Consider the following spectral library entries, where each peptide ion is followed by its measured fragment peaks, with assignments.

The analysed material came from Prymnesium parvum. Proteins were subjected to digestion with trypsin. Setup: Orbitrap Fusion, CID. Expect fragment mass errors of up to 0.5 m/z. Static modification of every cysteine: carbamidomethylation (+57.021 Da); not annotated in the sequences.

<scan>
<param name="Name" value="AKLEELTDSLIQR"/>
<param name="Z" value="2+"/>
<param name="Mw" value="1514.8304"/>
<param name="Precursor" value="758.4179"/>
<mz>295.2 303.2 313.2 399.2 416.3 424.3 442.3 528.3 529.4 553.3 571.2 616.4 641.3 666.3 684.4 687.5 703.4 706.3 722.9 731.4 740.5 746.4 746.7 748.8 749.4 749.8 767.5 785.5 832.5 882.5 900.5 928.4 945.6 987.5 1074.6 1100.6 1203.6 1213.6 1316.7 1341.7</mz>
<intensity>83 102 74 59 156 69 141 77 155 112 180 871 58 109 343 46 72 44 85 414 114 109 72 98 370 76 71 161 1000 46 500 45 562 83 593 127 591 154 719 88</intensity>
<annotation>"b3-H2O" "y2" "b3" "y3-NH3" "y3" "b4-H2O" "b4" "" "y4" "b5-H2O" "b5" "y5" "" "b6-H2O" "b6" "" "" "" "y12++" "y6" "" "" "" "" "prec-H2O++" "" "b7-H2O" "b7" "y7" "b8-H2O" "b8" "y8-NH3" "y8" "b9" "y9" "b10" "y10" "b11" "y11" "b12"</annotation>
</scan>
Match probability: 99%